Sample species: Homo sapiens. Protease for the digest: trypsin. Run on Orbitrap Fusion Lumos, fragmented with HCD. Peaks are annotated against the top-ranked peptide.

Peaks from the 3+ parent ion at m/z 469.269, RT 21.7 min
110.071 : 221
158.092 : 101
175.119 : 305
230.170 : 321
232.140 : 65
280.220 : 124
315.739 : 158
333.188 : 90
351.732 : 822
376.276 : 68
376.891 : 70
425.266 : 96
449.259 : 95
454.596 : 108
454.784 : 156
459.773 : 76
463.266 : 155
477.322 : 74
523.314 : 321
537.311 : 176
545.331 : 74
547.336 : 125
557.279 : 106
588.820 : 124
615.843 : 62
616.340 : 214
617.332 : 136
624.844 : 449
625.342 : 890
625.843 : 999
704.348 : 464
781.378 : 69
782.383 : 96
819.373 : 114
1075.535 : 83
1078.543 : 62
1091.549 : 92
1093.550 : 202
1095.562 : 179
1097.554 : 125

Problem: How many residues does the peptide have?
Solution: Length: 8 residues.

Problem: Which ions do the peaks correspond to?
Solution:
ion	m/z
y1	175.119
y2	232.140
y3	333.188
y5	557.279
y6	704.348
y7	819.373
b2^2+	351.732
b3^2+	425.266
b5^2+	537.311
b7^2+	616.340
y1-NH3	158.092
b4-H2O^2+	459.773
precursor-H2O^3+	463.266
immonium H	110.071
whole tag	230.170

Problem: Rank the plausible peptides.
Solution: {"(+229.16)-K(+229.16)DFSHTGR": "firm"}

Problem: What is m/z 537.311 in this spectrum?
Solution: m/z 537.311 is identified as b5^2+, representing the first 5 residues (KDFSH), charge 2+.

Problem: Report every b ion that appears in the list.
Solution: b2, b3, b5 and b7.

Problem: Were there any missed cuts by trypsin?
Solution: Missed sites: 1, after K1.